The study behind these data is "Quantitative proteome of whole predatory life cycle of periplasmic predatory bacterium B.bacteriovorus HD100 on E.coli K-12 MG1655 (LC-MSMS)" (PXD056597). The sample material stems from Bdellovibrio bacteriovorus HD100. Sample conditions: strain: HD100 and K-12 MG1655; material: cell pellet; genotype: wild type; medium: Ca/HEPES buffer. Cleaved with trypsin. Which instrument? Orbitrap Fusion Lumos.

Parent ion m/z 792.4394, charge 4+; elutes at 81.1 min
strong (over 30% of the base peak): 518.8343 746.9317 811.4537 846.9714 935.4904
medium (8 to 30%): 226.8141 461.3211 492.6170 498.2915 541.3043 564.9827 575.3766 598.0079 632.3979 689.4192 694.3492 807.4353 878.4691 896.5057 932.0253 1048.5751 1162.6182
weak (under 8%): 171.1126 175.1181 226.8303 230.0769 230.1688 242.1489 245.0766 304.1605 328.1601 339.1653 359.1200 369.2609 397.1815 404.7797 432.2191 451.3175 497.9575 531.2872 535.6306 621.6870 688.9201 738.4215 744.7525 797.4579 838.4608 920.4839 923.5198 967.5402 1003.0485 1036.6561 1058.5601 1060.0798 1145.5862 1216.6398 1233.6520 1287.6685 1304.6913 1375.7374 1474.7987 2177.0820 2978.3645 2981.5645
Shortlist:
* (tmtpro)-K(tmtpro)ALDINNDEAVAAANLGAIYVQER - 99%
Chemical formula: C126[13C]14H230N34[15N]4O44
Monoisotopic mass: 3165.7279 Da
Cleavages seen: 23 of 23
Protein's organism: Bdellovibrio bacteriovorus
Measured neutral mass: 3165.728 Da
Peaks accounted for: internal AV = 171.11 | y1 = 175.12 | internal ND = 230.08 | internal AVA = 242.15 | internal DE = 245.08 | y2 = 304.16 | internal AAAN = 328.16 | y5-NH3++ = 339.17 | internal NDE = 359.12 | b1++ = 369.26 | b2++ = 404.78 | y3 = 432.22 | b3++ = 461.32 | b4++ = 518.83 | y4 = 531.29 | b5++ = 575.38 | b6++ = 632.40 | b7++ = 689.42 | y5 = 694.35 | b8-NH3++ = 738.42 | b8++ = 746.93 | y6 = 807.44 | b9++ = 811.45 | b10-NH3++ = 838.46 | b10++ = 846.97 | y7 = 878.47 | b11++ = 896.51 | b12++ = 932.03 | y8 = 935.49 | b13++ = 967.54 | b4 = 1036.66 | y9 = 1048.58 | b15++ = 1060.08 | y10-NH3 = 1145.59 | y10 = 1162.62 | y11 = 1233.65 | y12-NH3 = 1287.67 | y12 = 1304.69 | y13 = 1375.74 | y14 = 1474.80